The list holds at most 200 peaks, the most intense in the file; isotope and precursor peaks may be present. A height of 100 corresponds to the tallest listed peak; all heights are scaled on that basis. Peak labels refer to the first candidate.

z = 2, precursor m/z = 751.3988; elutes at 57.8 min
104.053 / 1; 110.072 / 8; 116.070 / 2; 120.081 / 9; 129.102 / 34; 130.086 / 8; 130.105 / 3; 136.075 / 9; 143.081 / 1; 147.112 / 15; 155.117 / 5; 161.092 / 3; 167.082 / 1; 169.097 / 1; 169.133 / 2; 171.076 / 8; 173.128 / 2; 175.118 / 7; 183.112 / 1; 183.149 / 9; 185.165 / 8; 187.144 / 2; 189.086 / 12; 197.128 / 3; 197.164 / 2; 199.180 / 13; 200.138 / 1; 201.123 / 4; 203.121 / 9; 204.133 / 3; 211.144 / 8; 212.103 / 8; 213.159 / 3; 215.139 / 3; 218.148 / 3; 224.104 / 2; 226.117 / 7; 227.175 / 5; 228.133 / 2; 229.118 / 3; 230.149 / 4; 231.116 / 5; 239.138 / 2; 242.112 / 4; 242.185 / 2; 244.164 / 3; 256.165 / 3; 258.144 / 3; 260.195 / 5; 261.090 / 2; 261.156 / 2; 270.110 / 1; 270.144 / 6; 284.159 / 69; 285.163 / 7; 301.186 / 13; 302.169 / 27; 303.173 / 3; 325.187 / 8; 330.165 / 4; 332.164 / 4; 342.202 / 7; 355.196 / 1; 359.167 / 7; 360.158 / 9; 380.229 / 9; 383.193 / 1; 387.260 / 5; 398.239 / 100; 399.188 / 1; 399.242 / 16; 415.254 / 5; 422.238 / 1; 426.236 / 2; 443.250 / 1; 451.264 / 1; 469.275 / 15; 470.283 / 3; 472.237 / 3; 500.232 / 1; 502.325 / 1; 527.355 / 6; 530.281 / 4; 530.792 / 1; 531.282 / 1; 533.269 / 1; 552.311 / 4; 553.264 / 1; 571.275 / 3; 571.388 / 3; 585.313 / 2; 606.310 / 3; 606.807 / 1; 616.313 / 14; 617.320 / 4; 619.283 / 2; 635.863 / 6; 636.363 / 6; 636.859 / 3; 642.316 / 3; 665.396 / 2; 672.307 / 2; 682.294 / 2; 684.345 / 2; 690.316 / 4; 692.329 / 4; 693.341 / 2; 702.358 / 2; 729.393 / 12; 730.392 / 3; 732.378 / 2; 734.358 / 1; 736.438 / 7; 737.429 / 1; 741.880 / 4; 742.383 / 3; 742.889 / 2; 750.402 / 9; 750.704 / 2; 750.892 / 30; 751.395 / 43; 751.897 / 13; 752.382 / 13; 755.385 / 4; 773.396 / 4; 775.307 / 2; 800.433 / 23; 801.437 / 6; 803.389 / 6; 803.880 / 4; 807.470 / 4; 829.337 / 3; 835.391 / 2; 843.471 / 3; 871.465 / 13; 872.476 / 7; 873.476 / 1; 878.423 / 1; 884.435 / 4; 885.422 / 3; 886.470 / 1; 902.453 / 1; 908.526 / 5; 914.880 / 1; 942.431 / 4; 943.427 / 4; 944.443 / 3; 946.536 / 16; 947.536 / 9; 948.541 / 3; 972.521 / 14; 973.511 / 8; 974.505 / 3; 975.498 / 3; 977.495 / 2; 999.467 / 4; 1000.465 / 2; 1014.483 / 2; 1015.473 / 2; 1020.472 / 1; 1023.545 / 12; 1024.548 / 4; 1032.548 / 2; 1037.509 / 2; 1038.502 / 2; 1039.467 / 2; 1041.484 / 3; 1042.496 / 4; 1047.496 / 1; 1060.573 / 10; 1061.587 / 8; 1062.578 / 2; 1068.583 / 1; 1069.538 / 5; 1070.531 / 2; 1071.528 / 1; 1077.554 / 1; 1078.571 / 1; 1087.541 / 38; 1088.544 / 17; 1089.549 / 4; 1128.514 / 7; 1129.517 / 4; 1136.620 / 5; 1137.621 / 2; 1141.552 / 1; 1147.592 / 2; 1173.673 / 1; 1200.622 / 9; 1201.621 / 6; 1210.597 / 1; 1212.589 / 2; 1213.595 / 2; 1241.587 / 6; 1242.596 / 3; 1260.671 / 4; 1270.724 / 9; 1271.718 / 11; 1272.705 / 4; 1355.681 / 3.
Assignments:
immonium M: 104.053
y1-H2O: 129.102
y1-NH3: 130.086
y1-H2O isotope: 130.105
internal AA: 143.081
y1: 147.112
a2: 161.092
internal AP: 169.097
b2-H2O: 171.076
internal TL-CO: 187.144
b2: 189.086
internal TL-H2O: 197.128
internal LI-CO: 199.180
internal ID-CO: 201.123
y2: 204.133
internal TL: 215.139
internal LI: 227.175
internal ID: 229.118
internal AAI: 256.165
b3-H2O: 284.159
y3: 301.186
b3: 302.169
b3 isotope: 303.173
internal IDT: 330.165
internal AIM[+15.9949]: 332.164
internal LID: 342.202
y4-H2O: 380.229
a4: 387.260
y4: 398.239
y4 isotope: 399.242
b4: 415.254
internal TLID: 443.250
y5: 469.275
b5: 530.281
b5 isotope: 531.282
y6-CH4SO: 552.311
y6: 616.313
y6 isotope: 617.320
y7-CH4SO: 665.396
b7: 702.358
y7: 729.393
y7 isotope: 730.392
prec^2: 751.395
prec^2 isotope: 751.897
b8-H2O: 755.385
b8: 773.396
y8: 800.433
y8 isotope: 801.437
y9-CH4SO: 807.470
y9: 871.465
y9 isotope: 872.476
y9 2nd isotope: 873.476
y10: 972.521
y11-CH4SO: 1023.545
y11-CH4SO isotope: 1024.548
y11-H2O: 1069.538
y11: 1087.541
y11 isotope: 1088.544
y11 2nd isotope: 1089.549
y12-CH4SO: 1136.620
y12-CH4SO isotope: 1137.621
y12: 1200.622
y12 isotope: 1201.621
b14: 1355.681
Matches:
- STLIDTAAIM[+15.9949]APPGK [99%]
Formula: C65H112N16O22S; Theoretical neutral mass: 1500.7858 Da; Mass error: -1.8 ppm; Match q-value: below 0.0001; Measured neutral mass: 1500.783 Da; Order not shown by the fragments: S1-T2
Further peaks fit a co-eluting peptide: RQWNLADDELLK (2+), giving y2 260.195, b2 285.163, y4 502.325, y6 732.378, b7 884.435, b8 999.467, b10 1241.587

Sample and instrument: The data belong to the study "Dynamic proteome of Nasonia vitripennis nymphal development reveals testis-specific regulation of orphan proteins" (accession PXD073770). Species: Nasonia vitripennis. The enzyme used for digestion was trypsin. Instrument of acquisition: Q Exactive HF.